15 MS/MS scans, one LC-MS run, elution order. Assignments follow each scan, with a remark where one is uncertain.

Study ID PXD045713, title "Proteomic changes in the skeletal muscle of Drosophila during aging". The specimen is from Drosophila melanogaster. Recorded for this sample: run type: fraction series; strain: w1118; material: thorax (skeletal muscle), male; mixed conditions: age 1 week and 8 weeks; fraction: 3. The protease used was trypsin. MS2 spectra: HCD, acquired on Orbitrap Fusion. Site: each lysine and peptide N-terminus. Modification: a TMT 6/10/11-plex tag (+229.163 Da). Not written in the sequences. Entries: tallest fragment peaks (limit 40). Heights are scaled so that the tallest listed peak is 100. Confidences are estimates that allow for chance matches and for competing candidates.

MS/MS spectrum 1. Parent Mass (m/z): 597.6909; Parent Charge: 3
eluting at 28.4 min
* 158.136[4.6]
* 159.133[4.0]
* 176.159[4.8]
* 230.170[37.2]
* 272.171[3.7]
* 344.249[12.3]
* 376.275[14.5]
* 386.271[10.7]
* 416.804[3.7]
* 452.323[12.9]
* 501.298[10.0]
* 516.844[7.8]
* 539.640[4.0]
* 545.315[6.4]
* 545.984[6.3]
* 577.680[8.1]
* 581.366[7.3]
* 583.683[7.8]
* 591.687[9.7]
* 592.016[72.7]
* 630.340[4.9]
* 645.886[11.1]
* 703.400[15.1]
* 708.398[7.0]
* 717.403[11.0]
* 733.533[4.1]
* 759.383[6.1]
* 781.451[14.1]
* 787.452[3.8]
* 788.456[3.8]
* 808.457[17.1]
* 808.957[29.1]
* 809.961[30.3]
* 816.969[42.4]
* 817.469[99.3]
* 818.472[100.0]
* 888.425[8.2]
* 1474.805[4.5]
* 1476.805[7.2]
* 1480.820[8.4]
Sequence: RDEDAELKK (likely, 70%)
What each peak is: 230.170 [intact tag], 376.275 [y1], 386.271 [b1], 501.298 [b2], 581.366 [y6(2+)], 591.687 [precursor-18(3+)], 592.016 [precursor-17(3+)], 630.340 [b3], 645.886 [y7(2+)], 703.400 [y8(2+)], 708.398 [b8(2+)], 733.533 [y2]

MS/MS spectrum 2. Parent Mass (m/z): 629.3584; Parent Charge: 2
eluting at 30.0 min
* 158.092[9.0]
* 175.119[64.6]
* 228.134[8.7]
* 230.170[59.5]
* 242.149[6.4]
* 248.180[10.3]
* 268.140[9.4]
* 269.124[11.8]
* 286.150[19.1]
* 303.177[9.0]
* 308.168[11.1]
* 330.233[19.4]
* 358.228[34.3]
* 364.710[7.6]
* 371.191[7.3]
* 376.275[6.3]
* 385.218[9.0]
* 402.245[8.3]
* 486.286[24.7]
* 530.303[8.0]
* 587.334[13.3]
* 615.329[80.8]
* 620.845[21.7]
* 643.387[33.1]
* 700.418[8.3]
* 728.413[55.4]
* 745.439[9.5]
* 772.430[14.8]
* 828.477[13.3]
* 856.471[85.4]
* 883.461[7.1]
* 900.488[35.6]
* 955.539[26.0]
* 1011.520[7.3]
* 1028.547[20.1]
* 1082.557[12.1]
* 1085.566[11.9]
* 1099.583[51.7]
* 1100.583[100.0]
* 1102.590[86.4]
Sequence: QQELQVQR (confident, 99%)
What each peak is: 158.092 [y1-17], 175.119 [y1], 228.134 [int QV], 230.170 [intact tag], 242.149 [int LQ], 286.150 [y2-17], 303.177 [y2], 330.233 [a1], 358.228 [b1], 371.191 [int QEL], 385.218 [y3-17], 402.245 [y3], 486.286 [b2], 530.303 [y4], 587.334 [a3], 615.329 [b3], 620.845 [precursor-17(2+)], 643.387 [y5], 700.418 [a4], 728.413 [b4], 772.430 [y6], 828.477 [a5], 856.471 [b5], 883.461 [y7-17], 900.488 [y7], 955.539 [b6]

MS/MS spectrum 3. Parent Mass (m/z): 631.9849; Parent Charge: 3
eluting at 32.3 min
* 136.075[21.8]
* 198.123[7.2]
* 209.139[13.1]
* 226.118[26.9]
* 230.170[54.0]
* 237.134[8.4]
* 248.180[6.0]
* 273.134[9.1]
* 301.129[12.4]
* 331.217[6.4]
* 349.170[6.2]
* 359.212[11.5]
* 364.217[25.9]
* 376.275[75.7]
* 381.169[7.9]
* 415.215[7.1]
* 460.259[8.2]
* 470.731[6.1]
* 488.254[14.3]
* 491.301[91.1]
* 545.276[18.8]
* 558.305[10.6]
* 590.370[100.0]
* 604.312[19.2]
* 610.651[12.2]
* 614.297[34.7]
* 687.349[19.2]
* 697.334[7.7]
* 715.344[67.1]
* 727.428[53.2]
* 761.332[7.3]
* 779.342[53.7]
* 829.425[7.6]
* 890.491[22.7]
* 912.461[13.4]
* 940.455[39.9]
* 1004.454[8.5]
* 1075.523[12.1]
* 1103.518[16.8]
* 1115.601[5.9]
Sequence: EEGSM[+15.9949]PQYHVDK (confident, 99%)
Protein's organism: Drosophila melanogaster
What each peak is: 136.075 [imm Y], 198.123 [int PQ-28], 209.139 [int HV-28], 226.118 [int PQ], 230.170 [intact tag], 237.134 [int HV], 273.134 [int YH-28], 301.129 [int YH], 331.217 [a1], 359.212 [b1], 364.217 [y4(2+)], 376.275 [y1], 460.259 [a2], 488.254 [b2], 491.301 [y2], 545.276 [b3], 558.305 [y7(2+)], 590.370 [y3], 610.651 [precursor-64(3+)], 614.297 [b4-18], 715.344 [b5-64], 727.428 [y4], 761.332 [b5-18], 779.342 [b5], 890.491 [y5], 940.455 [b7-64], 1004.454 [b7], 1103.518 [b8-64], 1115.601 [y7]

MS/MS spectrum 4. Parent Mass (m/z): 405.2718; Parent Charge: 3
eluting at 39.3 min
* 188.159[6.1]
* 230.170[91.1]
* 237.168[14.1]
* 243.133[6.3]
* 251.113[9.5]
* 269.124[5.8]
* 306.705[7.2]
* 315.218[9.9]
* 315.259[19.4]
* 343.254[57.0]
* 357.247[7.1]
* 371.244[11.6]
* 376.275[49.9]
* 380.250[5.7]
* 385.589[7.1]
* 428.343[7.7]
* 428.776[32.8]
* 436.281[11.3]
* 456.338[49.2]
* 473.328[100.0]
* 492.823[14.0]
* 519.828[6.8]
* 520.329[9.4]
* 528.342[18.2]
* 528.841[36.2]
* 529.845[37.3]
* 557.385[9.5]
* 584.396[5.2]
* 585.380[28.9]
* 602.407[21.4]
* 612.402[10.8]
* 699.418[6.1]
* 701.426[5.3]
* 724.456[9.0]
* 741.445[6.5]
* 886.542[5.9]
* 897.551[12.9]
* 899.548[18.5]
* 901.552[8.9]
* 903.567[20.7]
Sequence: IIGLDPK (possible, 55%)
What each peak is: 230.170 [intact tag], 237.168 [y2(2+)], 315.259 [a1], 343.254 [b1], 376.275 [y1], 428.343 [a2], 456.338 [b2], 473.328 [y2]

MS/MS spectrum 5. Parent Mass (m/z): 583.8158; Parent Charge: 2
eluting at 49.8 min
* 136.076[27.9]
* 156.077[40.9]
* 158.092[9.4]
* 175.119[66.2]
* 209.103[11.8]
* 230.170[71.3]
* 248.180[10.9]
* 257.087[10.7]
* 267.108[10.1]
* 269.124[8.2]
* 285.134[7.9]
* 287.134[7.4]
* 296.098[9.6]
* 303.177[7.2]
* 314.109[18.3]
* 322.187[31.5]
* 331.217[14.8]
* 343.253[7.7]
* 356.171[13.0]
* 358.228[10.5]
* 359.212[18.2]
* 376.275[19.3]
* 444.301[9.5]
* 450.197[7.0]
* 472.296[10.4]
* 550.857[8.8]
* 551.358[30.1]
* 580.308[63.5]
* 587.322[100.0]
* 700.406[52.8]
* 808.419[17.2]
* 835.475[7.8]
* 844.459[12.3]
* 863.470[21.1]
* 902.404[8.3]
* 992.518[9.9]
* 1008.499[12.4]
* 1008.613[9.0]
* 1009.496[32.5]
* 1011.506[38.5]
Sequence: ELDLYER (probable, 90%)
What each peak is: 136.076 [imm Y], 158.092 [y1-17], 175.119 [y1], 230.170 [intact tag], 287.134 [y2-17], 331.217 [a1], 359.212 [b1], 444.301 [a2], 450.197 [y3-17], 472.296 [b2], 580.308 [y4], 587.322 [b3], 700.406 [b4], 808.419 [y6], 835.475 [a5], 863.470 [b5], 992.518 [b6]

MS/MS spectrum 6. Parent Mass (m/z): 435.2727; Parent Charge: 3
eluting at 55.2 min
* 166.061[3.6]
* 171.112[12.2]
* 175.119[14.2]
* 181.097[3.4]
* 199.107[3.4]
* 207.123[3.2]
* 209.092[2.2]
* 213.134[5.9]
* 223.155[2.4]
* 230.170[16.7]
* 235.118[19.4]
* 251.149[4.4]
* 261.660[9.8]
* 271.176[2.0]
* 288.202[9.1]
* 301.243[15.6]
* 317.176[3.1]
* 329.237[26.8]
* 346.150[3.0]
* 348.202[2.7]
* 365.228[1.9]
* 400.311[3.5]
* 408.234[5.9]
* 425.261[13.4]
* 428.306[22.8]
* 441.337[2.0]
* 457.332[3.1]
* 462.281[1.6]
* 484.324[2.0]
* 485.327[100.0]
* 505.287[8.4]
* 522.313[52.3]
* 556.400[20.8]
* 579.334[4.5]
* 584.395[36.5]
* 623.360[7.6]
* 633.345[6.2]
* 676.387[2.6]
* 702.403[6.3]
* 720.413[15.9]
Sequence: VVGVPTPHLR (confident, 99%)
Protein's organism: Drosophila melanogaster
What each peak is: 171.112 [int PT-28], 175.119 [y1], 181.097 [int PT-18], 199.107 [int PT], 207.123 [int PH-28], 213.134 [y3(2+)], 223.155 [int HL-28], 230.170 [intact tag], 235.118 [int PH], 251.149 [int HL], 261.660 [y4(2+)], 271.176 [y2-17], 288.202 [y2], 301.243 [a1], 329.237 [b1], 348.202 [int PHL], 400.311 [a2], 408.234 [y3-17], 425.261 [y3], 428.306 [b2], 457.332 [a3], 485.327 [b3], 505.287 [y4-17], 522.313 [y4], 556.400 [a4], 584.395 [b4], 623.360 [y5], 702.403 [y6-18], 720.413 [y6]

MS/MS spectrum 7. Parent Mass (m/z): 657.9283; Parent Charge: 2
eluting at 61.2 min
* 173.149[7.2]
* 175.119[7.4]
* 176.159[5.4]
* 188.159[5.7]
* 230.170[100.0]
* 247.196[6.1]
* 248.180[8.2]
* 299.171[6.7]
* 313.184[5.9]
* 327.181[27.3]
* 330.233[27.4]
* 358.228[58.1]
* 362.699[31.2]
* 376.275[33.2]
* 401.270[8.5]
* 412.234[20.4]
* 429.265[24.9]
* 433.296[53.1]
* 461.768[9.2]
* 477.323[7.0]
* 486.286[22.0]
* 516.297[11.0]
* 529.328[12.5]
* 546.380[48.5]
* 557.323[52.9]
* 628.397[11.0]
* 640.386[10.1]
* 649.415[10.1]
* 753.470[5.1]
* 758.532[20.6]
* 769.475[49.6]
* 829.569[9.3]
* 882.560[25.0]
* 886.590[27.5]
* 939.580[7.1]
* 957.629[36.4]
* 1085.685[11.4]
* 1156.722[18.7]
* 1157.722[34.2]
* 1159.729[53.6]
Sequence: QAGAVILGK (confident, 99%)
Protein's organism: Drosophila melanogaster
What each peak is: 230.170 [intact tag], 299.171 [int AGAV], 330.233 [y4(2+)], 358.228 [b1], 376.275 [y1], 401.270 [a2], 412.234 [b2-17], 429.265 [b2], 433.296 [y2], 486.286 [b3], 529.328 [a4], 546.380 [y3], 557.323 [b4], 649.415 [precursor-17(2+)], 758.532 [y5], 769.475 [b6], 829.569 [y6], 882.560 [b7], 886.590 [y7], 939.580 [b8], 957.629 [y8]

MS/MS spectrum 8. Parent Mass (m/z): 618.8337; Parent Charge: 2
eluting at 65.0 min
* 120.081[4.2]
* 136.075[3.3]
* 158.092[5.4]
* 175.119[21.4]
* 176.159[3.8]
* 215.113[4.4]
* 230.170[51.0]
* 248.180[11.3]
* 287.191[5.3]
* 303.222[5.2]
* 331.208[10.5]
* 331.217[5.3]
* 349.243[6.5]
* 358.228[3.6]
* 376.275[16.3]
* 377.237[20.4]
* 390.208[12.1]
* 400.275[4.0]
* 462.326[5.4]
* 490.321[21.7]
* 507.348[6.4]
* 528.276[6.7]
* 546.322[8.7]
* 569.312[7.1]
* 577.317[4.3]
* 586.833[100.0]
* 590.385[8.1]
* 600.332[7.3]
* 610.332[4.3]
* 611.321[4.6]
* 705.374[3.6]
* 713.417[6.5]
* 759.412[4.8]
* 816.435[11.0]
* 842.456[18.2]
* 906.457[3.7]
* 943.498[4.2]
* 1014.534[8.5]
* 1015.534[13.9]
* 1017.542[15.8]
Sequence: TM[+15.9949]WIEVGR (probable, 90%)
Protein's organism: Drosophila melanogaster
What each peak is: 158.092 [y1-17], 175.119 [y1], 215.113 [y2-17], 230.170 [intact tag], 303.222 [a1], 331.208 [y3], 331.217 [b1], 586.833 [precursor-64(2+)], 600.332 [b3-64], 713.417 [b4-64], 759.412 [y6], 842.456 [b5-64], 906.457 [b5]

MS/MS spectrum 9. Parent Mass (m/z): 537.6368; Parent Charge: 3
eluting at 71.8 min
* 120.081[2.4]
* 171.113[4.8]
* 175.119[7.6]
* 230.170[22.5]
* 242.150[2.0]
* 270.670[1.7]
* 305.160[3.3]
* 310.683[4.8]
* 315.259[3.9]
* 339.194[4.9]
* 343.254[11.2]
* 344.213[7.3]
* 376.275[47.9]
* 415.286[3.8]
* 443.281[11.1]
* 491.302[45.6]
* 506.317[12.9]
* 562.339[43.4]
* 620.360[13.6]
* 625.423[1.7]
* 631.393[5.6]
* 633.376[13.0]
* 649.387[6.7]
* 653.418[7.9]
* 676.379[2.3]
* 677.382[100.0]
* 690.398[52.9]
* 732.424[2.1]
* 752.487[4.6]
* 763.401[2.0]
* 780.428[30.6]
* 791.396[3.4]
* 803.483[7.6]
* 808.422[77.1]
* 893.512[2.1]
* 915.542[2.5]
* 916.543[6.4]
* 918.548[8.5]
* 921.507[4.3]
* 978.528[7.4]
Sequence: LYNGMIGAADK (confident, 99%)
Protein's organism: Drosophila melanogaster
What each peak is: 171.113 [int IG], 230.170 [intact tag], 242.150 [int IGA], 315.259 [a1], 343.254 [b1], 376.275 [y1], 491.302 [y2], 506.317 [b2], 562.339 [y3], 620.360 [b3], 633.376 [y4], 649.387 [a4], 677.382 [b4], 690.398 [y5], 780.428 [a5], 791.396 [b5-17], 803.483 [y6], 808.422 [b5], 893.512 [a6], 921.507 [b6], 978.528 [b7]

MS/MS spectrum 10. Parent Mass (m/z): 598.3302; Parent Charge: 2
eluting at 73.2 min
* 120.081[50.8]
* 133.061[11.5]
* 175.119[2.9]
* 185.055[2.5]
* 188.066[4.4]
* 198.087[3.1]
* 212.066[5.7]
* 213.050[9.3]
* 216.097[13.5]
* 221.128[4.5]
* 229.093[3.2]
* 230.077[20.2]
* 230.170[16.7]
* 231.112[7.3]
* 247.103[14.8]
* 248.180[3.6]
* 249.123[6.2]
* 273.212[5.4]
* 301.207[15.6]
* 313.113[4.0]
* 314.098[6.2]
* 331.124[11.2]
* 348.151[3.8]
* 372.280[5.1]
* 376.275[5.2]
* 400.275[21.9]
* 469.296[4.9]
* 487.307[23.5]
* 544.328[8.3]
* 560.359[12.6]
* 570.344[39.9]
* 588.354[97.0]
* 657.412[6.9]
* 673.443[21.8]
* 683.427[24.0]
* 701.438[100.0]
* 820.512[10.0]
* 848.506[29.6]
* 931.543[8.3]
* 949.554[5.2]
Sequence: AVSTLFTNN (confident, 99%)
Protein's organism: Drosophila melanogaster
What each peak is: 120.081 [imm F], 133.061 [y1], 198.087 [int TN-18], 216.097 [int TN], 221.128 [int FT-28], 229.093 [y2-18], 230.077 [y2-17], 230.170 [intact tag], 231.112 [int FT-18], 247.103 [y2], 249.123 [int FT], 273.212 [a1], 301.207 [b1], 331.124 [y3-17], 348.151 [y3], 372.280 [a2], 400.275 [b2], 469.296 [b3-18], 487.307 [b3], 560.359 [a4], 570.344 [b4-18], 588.354 [b4], 673.443 [a5], 683.427 [b5-18], 701.438 [b5], 820.512 [a6], 848.506 [b6], 931.543 [b7-18], 949.554 [b7]

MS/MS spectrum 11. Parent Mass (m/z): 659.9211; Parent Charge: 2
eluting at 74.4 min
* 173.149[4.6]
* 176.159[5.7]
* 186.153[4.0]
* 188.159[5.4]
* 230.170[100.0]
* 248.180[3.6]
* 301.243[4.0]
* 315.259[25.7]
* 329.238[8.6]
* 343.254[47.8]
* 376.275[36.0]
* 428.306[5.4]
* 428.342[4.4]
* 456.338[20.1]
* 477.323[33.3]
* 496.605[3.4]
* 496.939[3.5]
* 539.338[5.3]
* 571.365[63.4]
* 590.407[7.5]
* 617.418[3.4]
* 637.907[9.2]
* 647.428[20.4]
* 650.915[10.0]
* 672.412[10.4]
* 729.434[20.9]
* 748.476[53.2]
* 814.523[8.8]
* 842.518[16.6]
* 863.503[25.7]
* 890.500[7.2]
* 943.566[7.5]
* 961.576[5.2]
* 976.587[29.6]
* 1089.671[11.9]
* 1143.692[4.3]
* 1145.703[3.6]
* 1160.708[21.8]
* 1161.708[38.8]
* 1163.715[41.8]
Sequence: LLDTGITK (confident, 99%)
Protein's organism: Drosophila melanogaster
What each peak is: 230.170 [intact tag], 315.259 [a1], 343.254 [b1], 376.275 [y1], 428.342 [a2], 456.338 [b2], 477.323 [y2], 571.365 [b3], 590.407 [y3], 647.428 [y4], 650.915 [precursor-18(2+)], 672.412 [b4], 729.434 [b5], 748.476 [y5], 814.523 [a6], 842.518 [b6], 863.503 [y6], 943.566 [b7], 976.587 [y7]

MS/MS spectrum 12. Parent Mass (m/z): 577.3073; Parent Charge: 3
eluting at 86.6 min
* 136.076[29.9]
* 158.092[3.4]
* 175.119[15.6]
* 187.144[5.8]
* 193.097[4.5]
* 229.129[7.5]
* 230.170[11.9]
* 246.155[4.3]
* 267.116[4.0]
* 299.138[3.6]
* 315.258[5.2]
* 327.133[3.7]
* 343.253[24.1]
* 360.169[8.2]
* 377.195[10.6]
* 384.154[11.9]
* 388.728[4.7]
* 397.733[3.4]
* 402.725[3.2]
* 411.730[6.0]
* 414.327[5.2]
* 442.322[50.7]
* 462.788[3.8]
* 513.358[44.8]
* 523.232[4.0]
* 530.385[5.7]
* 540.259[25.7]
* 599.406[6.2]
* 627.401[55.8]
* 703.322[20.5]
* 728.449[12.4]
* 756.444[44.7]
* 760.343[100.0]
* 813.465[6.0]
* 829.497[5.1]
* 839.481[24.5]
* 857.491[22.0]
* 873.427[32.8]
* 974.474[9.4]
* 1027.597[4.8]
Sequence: LVANETLGYYMAR (confident, 99%)
Protein's organism: Drosophila melanogaster
What each peak is: 136.076 [imm Y], 158.092 [y1-17], 175.119 [y1], 229.129 [y2-17], 230.170 [intact tag], 246.155 [y2], 299.138 [int YY-28], 315.258 [a1], 327.133 [int YY], 343.253 [b1], 360.169 [y3-17], 377.195 [y3], 384.154 [int GYY], 414.327 [a2], 442.322 [b2], 513.358 [b3], 523.232 [y4-17], 540.259 [y4], 599.406 [a4], 627.401 [b4], 703.322 [y5], 728.449 [a5], 756.444 [b5], 760.343 [y6], 829.497 [a6], 839.481 [b6-18], 857.491 [b6], 873.427 [y7], 974.474 [y8], 1027.597 [b8]

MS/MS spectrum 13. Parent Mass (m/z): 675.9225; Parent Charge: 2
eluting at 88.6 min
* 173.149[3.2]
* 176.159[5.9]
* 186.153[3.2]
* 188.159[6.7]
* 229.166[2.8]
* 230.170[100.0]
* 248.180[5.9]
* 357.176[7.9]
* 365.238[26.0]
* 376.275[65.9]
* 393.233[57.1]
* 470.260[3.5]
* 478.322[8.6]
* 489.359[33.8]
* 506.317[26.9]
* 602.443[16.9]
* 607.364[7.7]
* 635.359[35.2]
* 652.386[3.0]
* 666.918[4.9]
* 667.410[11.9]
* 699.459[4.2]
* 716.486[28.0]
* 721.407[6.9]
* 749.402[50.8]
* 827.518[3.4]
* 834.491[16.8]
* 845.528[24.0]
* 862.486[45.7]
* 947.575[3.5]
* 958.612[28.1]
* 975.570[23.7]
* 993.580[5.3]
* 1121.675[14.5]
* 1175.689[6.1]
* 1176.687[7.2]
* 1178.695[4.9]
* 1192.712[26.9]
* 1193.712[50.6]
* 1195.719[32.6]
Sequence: YLENLIK (probable, 95%)
Protein's organism: Drosophila melanogaster
What each peak is: 230.170 [intact tag], 357.176 [int LEN], 365.238 [a1], 376.275 [y1], 393.233 [b1], 470.260 [int LENL], 478.322 [a2], 489.359 [y2], 506.317 [b2], 602.443 [y3], 607.364 [a3], 635.359 [b3], 666.918 [precursor-18(2+)], 667.410 [precursor-17(2+)], 699.459 [y4-17], 716.486 [y4], 721.407 [a4], 749.402 [b4], 827.518 [y5-18], 834.491 [a5], 845.528 [y5], 862.486 [b5], 947.575 [a6], 958.612 [y6], 975.570 [b6]

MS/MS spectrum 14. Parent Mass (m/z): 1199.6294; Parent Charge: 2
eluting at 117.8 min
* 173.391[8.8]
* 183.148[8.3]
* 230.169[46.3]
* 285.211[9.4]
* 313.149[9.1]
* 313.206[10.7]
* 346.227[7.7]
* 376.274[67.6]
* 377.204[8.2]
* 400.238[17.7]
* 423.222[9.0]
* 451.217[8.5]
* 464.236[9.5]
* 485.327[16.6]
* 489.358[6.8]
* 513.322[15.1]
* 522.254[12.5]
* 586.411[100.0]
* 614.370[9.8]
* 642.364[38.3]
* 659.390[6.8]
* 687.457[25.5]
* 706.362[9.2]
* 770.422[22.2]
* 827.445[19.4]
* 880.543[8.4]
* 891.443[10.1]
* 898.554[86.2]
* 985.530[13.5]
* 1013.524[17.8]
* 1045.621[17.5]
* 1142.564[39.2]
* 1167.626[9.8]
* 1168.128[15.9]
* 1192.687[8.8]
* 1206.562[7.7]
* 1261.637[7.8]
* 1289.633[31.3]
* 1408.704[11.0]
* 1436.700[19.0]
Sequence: M[+15.9949]SIEQGWEFFPNTPIK (confident, 99%)
Protein's organism: Drosophila melanogaster
What each peak is: 230.169 [intact tag], 313.149 [int PNT], 376.274 [y1], 377.204 [b1], 400.238 [b2-64], 464.236 [b2], 489.358 [y2], 513.322 [b3-64], 586.411 [y3], 642.364 [b4-64], 687.457 [y4], 706.362 [b4], 770.422 [b5-64], 827.445 [b6-64], 880.543 [y6-18], 891.443 [b6], 898.554 [y6], 1013.524 [b7-64], 1045.621 [y7], 1142.564 [b8-64], 1167.626 [precursor-64(2+)], 1168.128 [precursor-64(2+) 13C], 1192.687 [y8], 1206.562 [b8], 1289.633 [b9-64], 1436.700 [b10-64]

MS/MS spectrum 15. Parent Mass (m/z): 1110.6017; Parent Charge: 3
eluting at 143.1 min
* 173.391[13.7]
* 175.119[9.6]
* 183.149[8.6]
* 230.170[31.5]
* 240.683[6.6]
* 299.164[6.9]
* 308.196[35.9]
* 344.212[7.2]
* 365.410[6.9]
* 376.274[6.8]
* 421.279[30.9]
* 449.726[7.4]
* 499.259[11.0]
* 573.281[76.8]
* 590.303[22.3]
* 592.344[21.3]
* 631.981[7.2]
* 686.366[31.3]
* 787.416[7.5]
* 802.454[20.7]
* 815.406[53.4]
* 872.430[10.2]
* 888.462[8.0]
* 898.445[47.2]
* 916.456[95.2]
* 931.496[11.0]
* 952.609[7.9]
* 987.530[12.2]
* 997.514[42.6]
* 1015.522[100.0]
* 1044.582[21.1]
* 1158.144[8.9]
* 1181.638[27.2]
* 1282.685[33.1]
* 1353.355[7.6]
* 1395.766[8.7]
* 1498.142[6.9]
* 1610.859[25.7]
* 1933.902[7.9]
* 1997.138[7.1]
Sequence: NNDIETVPPILGNLTNITHLELVGNPFR (confident, 99%)
Protein's organism: Drosophila melanogaster
What each peak is: 175.119 [y1], 230.170 [intact tag], 308.196 [int PPI], 344.212 [b1], 421.279 [int PPIL], 573.281 [b3], 590.303 [y5], 592.344 [int PPILGN], 686.366 [b4], 787.416 [a5], 802.454 [y7], 815.406 [b5], 888.462 [a6], 898.445 [b6-18], 916.456 [b6], 931.496 [y8], 987.530 [a7], 997.514 [b7-18], 1015.522 [b7], 1044.582 [y9], 1158.144 [y21(2+)], 1181.638 [y10], 1282.685 [y11], 1395.766 [y12], 1610.859 [y14]